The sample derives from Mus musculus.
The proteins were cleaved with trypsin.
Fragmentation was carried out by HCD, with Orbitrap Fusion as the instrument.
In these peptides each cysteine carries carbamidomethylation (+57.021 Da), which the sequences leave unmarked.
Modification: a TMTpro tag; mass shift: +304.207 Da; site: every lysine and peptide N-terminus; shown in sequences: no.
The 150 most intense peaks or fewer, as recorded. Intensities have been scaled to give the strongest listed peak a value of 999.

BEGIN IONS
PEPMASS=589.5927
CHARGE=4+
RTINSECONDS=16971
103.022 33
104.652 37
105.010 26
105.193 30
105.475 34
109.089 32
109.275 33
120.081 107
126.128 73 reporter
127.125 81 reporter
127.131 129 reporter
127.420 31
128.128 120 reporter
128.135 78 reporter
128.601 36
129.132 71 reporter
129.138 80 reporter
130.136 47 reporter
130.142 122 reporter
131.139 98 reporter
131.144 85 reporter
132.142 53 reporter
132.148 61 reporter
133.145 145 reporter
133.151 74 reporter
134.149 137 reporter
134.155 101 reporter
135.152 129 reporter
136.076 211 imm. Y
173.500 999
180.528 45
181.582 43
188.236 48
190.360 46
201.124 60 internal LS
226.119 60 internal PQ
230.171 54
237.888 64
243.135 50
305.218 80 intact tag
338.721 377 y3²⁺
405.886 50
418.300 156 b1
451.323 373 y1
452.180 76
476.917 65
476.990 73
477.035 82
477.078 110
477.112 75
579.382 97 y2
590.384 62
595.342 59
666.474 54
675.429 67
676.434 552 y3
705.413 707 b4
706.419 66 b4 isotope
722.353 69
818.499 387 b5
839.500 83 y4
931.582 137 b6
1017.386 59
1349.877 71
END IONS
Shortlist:
- ITADLLSNGIDVYPQK [confident, 99%]
Modified residues: only the fixed ones
Theoretical neutral mass: 2354.3343 Da
Matched intensity: 65%
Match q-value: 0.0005
Protein match: Septin-9 (Septin9, Q80UG5)